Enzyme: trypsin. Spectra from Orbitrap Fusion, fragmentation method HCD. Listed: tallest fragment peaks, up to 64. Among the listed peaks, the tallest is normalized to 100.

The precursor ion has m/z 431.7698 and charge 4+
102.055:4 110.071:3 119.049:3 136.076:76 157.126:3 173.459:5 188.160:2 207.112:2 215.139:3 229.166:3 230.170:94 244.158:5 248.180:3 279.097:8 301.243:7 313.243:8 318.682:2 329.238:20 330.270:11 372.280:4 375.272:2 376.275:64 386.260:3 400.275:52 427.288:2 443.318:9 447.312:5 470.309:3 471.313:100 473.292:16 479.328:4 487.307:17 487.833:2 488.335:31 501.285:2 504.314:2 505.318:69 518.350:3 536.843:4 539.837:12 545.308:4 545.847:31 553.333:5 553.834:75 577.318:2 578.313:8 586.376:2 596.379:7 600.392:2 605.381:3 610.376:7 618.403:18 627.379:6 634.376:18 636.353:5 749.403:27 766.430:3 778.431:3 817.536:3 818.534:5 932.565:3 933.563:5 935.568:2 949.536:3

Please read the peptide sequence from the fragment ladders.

The precursor, m/z 431.7698 with charge state 4+, has neutral mass 1723.050 Da.

y-ion series, C-terminus onward, starting at 19.018 (water plus a proton):
y1 376.275: +357.257 = K(+229.16)
y2 505.318: +129.043 = E
y3 618.403: +113.085 = L/I
Gap from the last y ion to MH+: 1105.65 = a gap, left open

b series, read from the N-terminus, starting from a proton (1.007):
b1 329.238: +328.231 = V with the terminal +229.16
b2 400.275: +71.037 = A
b3 471.313: +71.038 = A
b4 634.376: +163.063 = Y
b5 749.403: +115.027 = D

Across the two ladders, b 749.403 to the complement of y 618.403: 357.26 = K(+229.16)

The matched sequence, (tmt)-VAAYDK(tmt)LEK(tmt), has a theoretical mass of 1723.049 Da. Note that the steps do not separate L from I.

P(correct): 0.99
Fragment assignments: 471.313 -> b3 | 230.170 -> cleaved tag | 136.076 -> Y immonium | 553.834 -> b6^2+ | 505.318 -> y2 | 376.275 -> y1 | 400.275 -> b2 | 545.847 -> y5^2+ | 488.335 -> y4^2+ | 749.403 -> b5 | 329.238 -> b1 | 618.403 -> y3 | 634.376 -> b4 | 487.307 -> y2-H2O | 473.292 -> internal-DK(tmt) | 443.318 -> a3 | 279.097 -> internal-YD | 301.243 -> a1 | 610.376 -> b7^2+ | 627.379 -> y6^2+ | 636.353 -> internal-YDK(tmt) | 244.158 -> y2-H2O^2+ | 372.280 -> a2 | 102.055 -> E immonium | 536.843 -> y5-H2O^2+ | 479.328 -> y4-H2O^2+ | 600.392 -> y3-H2O | 586.376 -> internal-DK(tmt)L
Likely co-fragmented peptide: (tmt)-FSNISAAK(tmt) [z=3] - 447.312 -> y2 | 518.350 -> y3 | 578.313 -> b3 | 605.381 -> y4 | 778.431 -> b5